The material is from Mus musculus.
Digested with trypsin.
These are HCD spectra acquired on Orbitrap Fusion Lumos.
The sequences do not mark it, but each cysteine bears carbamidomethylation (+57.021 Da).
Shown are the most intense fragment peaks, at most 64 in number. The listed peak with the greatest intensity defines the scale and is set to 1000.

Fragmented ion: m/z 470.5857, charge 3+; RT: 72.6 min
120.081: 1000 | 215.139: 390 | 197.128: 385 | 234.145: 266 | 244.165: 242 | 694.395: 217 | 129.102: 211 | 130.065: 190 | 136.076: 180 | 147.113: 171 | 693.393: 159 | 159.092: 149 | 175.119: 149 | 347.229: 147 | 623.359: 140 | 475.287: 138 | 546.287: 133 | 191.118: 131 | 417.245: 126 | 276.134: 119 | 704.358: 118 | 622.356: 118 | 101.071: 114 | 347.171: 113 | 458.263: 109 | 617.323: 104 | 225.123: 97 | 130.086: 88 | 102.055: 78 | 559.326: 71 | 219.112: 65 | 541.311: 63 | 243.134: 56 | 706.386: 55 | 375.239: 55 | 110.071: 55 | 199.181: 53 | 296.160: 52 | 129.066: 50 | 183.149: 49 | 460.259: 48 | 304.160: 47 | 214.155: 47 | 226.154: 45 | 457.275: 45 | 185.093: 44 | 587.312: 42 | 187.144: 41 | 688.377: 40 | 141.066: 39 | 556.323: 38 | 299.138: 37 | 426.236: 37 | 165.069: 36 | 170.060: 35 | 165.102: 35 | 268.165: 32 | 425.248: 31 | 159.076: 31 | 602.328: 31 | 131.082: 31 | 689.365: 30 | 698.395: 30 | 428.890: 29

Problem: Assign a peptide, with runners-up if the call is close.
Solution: KFVPSFSAEIER
Certainty: 0.99

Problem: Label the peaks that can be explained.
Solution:
F immonium 120.08
y(1) 175.12
y(4) 546.29
y(3) 417.25
y(6) 704.36
y(5) 617.32
E immonium 102.06
b(5) 559.33
b(5)-18 541.31
b(6) 706.39
b(3) 375.24
y(2) 304.16
b(6)-18 688.38
b(6)-17 689.37